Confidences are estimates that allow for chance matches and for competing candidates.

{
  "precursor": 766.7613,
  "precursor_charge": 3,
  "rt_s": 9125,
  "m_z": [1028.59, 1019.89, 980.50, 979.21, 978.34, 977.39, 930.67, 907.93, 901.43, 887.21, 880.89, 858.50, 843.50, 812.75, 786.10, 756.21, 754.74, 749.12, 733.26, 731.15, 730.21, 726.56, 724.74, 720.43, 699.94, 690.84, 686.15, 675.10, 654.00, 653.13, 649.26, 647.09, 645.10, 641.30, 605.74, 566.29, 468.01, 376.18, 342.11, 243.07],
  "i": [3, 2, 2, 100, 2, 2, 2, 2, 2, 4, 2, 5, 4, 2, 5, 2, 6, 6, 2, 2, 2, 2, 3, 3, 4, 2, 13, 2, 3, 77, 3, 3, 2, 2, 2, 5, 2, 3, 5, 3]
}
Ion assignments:
376.18 → y1 +K[TMT6plex]
786.10 → y13 2+
843.50 → y14 2+ +D
887.21 → y15 2+ +S
930.67 → y16 2+ +S
979.21 → y17 2+ +P
653.13 → y17 3+
1028.59 → y18 2+ +V
686.15 → y18 3+
243.07 → b2 +EL
342.11 → b3 +V
720.43 → b14 2+
Putative IDs:
1) ELVPSSDPIVFVVGAFAHGK[TMT6plex] [0.90]
PTMs: a TMT 6/10/11-plex tag on K20
Molecular formula: C105[13C]4H169N24[15N]O29
Monoisotopic mass: 2297.2623 Da
Mass error: -0.1 ppm
Matched intensity: 75%
Order not shown by the fragments: E1-L2, P8-G14, A15-G19

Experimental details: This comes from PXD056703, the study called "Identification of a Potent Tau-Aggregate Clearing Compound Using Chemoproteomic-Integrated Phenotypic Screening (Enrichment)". The sample material stems from Homo sapiens. The sample: strain: SH-SY5Y; material: cell lysate; extract: streptavidin enrichment of probe-labelled proteins. Proteins were cut into peptides with trypsin. Instrument = Orbitrap Fusion Lumos; fragmentation = CID. MS2 resolution: low (0.5 m/z tolerance).